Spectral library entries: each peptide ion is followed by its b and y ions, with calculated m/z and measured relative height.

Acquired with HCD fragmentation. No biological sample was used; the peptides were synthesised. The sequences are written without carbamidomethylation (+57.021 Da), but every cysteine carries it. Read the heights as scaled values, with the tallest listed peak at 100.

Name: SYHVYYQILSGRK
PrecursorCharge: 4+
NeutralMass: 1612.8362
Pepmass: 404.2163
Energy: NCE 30
mz_values: [147.11, 224.14, 280.68, 337.22, 360.24, 388.16, 407.18, 447.27, 482.78, 487.23, 560.35, 650.29, 673.44, 813.36, 941.42]
intensity_values: [10, 8, 13, 6, 16, 36, 2, 100, 5, 26, 63, 24, 17, 12, 6]
ann: ["y1", "y4 2+", "y5 2+", "y6 2+", "y3", "b3", "b6 2+", "y4", "y8 2+", "b4", "y5", "b5", "y6", "b6", "b7"]

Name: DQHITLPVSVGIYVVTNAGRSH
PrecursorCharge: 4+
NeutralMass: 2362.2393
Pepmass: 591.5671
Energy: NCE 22
mz_values: [156.08, 243.11, 298.15, 354.69, 368.52, 371.68, 403.21, 406.22, 421.22, 452.75, 456.23, 458.25, 470.75, 487.26, 494.24, 496.26, 527.27, 545.80, 552.28, 552.63, 574.31, 590.33, 595.28, 608.83, 630.85, 637.34, 641.31, 686.87, 707.72, 708.37, 712.38, 730.39, 742.36, 779.92, 828.45, 841.43, 904.49, 940.50, 991.52, 1147.61]
intensity_values: [3, 1, 1, 4, 1, 1, 54, 1, 5, 15, 2, 9, 9, 24, 3, 13, 1, 3, 28, 83, 13, 2, 10, 15, 2, 100, 2, 22, 1, 33, 2, 97, 4, 13, 23, 3, 9, 1, 5, 2]
ann: ["y1", "y2", "b5 2+", "b6 2+", "y10 3+", "y7 2+", "b7 2+", "y11 3+", "y8 2+", "b8 2+", "y4", "y13 3+", "y9 2+", "y14 3+", "b4", "b9 2+", "y5", "b10 2+", "y10 2+", "y16 3+", "b11 2+", "y17 3+", "b5", "y11 2+", "b12 2+", "y12 2+", "y6", "y13 2+", "b20 3+", "b6", "b13 2+", "y14 2+", "y7", "y15 2+", "y16 2+", "y8", "b8", "y9", "b9", "b11"]

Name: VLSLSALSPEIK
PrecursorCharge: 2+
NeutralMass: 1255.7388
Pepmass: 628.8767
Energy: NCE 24
mz_values: [147.11, 213.16, 260.20, 300.19, 413.28, 422.74, 486.29, 500.31, 522.80, 571.34, 573.32, 579.34, 684.43, 686.41, 757.45, 771.46, 844.48, 957.56, 1044.59, 1157.68]
intensity_values: [11, 70, 8, 32, 5, 3, 32, 6, 6, 10, 42, 6, 5, 38, 41, 3, 95, 21, 100, 4]
ann: ["y1", "b2", "y2", "b3", "b4", "y8 2+", "y4", "b5", "y10 2+", "b6", "y5", "y11 2+", "b7", "y6", "y7", "b8", "y8", "y9", "y10", "y11"]

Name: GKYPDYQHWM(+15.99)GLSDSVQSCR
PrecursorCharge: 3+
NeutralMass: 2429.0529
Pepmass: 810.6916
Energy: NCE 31
mz_values: [175.12, 186.12, 325.16, 335.15, 349.19, 422.18, 495.23, 550.24, 649.31, 736.34, 789.84, 790.35, 851.37, 852.39, 853.87, 935.40, 938.40, 989.45, 992.92, 1041.44, 1051.48, 1108.51, 1122.98, 1255.54, 1578.68]
intensity_values: [12, 100, 3, 4, 75, 11, 3, 19, 9, 35, 24, 18, 16, 6, 4, 17, 44, 5, 8, 88, 8, 36, 20, 15, 6]
ann: ["y1", "b2", "y5 2+", "y2", "b3", "y3", "b8 2+", "y4", "y5", "y6", "y13 2+", "b13 2+", "y7", "b7", "y14 2+", "y15 2+", "y8", "b8", "y16 2+", "y17 2+", "y9", "y10", "y18 2+", "y11", "y13"]

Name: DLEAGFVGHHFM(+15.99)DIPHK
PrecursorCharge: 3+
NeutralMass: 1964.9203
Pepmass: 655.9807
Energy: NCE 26
mz_values: [147.11, 229.12, 284.17, 358.16, 381.22, 429.20, 486.22, 494.31, 589.28, 609.34, 617.79, 633.29, 667.33, 740.86, 769.37, 793.36, 804.89, 869.41, 926.44]
intensity_values: [80, 58, 6, 34, 22, 7, 3, 10, 4, 100, 17, 22, 15, 11, 50, 4, 54, 40, 4]
ann: ["y1", "b2", "y2", "b3", "y3", "b4", "b5", "y4", "y9 2+", "y5", "y10 2+", "b6", "y11 2+", "y12 2+", "y13 2+", "b14 2+", "y14 2+", "y15 2+", "b9"]

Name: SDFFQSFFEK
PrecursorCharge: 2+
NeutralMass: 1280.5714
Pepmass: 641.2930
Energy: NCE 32
mz_values: [147.11, 203.07, 276.16, 350.13, 423.22, 466.73, 497.20, 540.26, 570.29, 657.32, 785.38, 932.45, 1079.52, 1194.55]
intensity_values: [23, 54, 13, 62, 35, 3, 6, 5, 25, 88, 88, 100, 37, 3]
ann: ["y1", "b2", "y2", "b3", "y3", "y7 2+", "b4", "y8 2+", "y4", "y5", "y6", "y7", "y8", "y9"]

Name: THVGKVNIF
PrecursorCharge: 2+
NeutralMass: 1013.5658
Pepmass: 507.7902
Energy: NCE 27
mz_values: [166.09, 239.11, 279.17, 338.18, 368.71, 393.21, 395.20, 425.25, 457.27, 492.28, 523.30, 620.38, 622.37, 677.40, 736.41, 776.47, 849.49]
intensity_values: [10, 100, 8, 33, 7, 1, 3, 47, 38, 1, 4, 2, 7, 39, 15, 71, 8]
ann: ["y1", "b2", "y2", "b3", "b7 2+", "y3", "b4", "b8 2+", "y8 2+", "y4", "b5", "y5", "b6", "y6", "b7", "y7", "b8"]

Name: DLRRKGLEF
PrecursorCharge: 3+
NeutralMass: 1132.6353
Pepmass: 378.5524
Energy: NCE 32
mz_values: [166.09, 229.12, 335.21, 363.72, 385.22, 420.26, 453.27, 484.79, 541.32, 726.44, 839.52]
intensity_values: [100, 2, 4, 28, 1, 30, 4, 94, 4, 3, 1]
ann: ["y1", "b2", "b5 2+", "b6 2+", "b3", "b7 2+", "y7 2+", "b8 2+", "b4", "b6", "b7"]

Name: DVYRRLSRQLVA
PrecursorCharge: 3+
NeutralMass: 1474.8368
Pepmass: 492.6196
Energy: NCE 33
mz_values: [189.12, 215.10, 345.69, 402.23, 471.80, 523.80, 534.27, 549.85, 586.37, 631.38, 644.37, 673.40, 786.48]
intensity_values: [63, 50, 73, 8, 36, 100, 7, 4, 6, 18, 19, 25, 26]
ann: ["y2", "b2", "b5 2+", "b6 2+", "y8 2+", "b8 2+", "b4", "y9 2+", "y5", "y10 2+", "b10 2+", "y6", "y7"]